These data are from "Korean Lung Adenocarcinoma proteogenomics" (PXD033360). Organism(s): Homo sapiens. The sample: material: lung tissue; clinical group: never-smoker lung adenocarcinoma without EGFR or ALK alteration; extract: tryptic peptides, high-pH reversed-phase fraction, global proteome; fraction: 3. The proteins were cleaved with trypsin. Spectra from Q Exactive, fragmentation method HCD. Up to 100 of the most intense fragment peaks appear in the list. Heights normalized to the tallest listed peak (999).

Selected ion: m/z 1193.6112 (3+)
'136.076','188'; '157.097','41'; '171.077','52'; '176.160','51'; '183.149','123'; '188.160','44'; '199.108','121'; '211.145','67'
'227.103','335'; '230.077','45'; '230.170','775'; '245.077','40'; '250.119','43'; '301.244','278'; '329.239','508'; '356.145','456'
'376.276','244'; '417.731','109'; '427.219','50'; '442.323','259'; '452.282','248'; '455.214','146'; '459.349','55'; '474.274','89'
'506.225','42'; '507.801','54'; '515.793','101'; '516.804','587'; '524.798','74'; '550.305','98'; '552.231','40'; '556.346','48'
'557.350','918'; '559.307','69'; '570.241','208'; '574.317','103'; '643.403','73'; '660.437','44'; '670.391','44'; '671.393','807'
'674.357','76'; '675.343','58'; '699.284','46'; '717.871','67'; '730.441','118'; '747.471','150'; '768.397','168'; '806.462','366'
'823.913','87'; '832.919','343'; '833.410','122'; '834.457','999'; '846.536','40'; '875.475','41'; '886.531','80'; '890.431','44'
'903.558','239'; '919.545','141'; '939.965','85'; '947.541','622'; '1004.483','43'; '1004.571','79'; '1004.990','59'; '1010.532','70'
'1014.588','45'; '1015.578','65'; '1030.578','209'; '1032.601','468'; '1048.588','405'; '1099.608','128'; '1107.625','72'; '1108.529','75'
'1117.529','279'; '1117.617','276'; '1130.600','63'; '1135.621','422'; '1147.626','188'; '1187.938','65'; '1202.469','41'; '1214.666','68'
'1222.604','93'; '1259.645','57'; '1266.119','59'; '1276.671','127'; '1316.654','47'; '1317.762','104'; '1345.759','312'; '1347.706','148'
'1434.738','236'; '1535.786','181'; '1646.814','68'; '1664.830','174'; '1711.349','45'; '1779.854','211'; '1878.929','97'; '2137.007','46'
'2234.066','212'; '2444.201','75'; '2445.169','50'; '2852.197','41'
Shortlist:
#1 [+229.1629]-VLDNYLTSPLPEEVDETSAEDEGVSQRK[+229.1629]: secure
PTMs: a TMT 6/10/11-plex tag on the N-terminus and a TMT 6/10/11-plex tag on K28
Explained intensity: 90%
Backbone bonds with an ion: 25 of 27
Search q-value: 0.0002
Organism: Homo sapiens
Fragment ions: 136.076 = immonium Y, 157.097 = internal GV, 183.149 = internal PL-CO, 199.108 = internal PE-CO, 211.145 = internal PL, 227.103 = internal PE, 230.077 = internal DN, 230.170 = tag ion, 245.077 = internal DE, 301.244 = a1, 329.239 = b1, 356.145 = internal PEE, 376.276 = y1, 442.323 = b2, 452.282 = y6++, 455.214 = internal PEEV, 506.225 = internal LDNY, 507.801 = y7-H2O++, 516.804 = y7++, 557.350 = b3, 570.241 = internal PEEVD, 574.317 = y8++, 643.403 = y3-NH3, 660.437 = y3, 671.393 = b4, 674.357 = y10++, 699.284 = internal PEEVDE, 717.871 = y11++, 730.441 = y4-NH3, 747.471 = y4, 768.397 = y12++, 806.462 = a5, 823.913 = y13-H2O++, 832.919 = y13++, 834.457 = b5, 846.536 = y5, 886.531 = y6-NH3, 890.431 = y14++, 903.558 = y6, 919.545 = a6, 939.965 = y15++, 947.541 = b6, 1004.483 = y16++, 1004.990 = y16++ isotope, 1014.588 = y7-H2O, 1015.578 = y7-NH3, 1030.578 = b7-H2O, 1032.601 = y7, 1048.588 = b7, 1107.625 = a8, 1108.529 = y18-H2O++, 1117.529 = y18++, 1117.617 = b8-H2O, 1130.600 = y8-NH3, 1135.621 = b8, 1147.626 = y8, 1187.938 = precursor-NH3+++, 1214.666 = b9-H2O, 1222.604 = y20++, 1259.645 = y9-NH3, 1266.119 = y21++, 1276.671 = y9, 1316.654 = y22++, 1317.762 = a10, 1345.759 = b10, 1347.706 = y10, 1434.738 = y11, 1535.786 = y12, 1646.814 = y13-H2O, 1664.830 = y13, 1779.854 = y14, 1878.929 = y15, 2137.007 = y17, 2234.066 = y18, 2444.201 = y20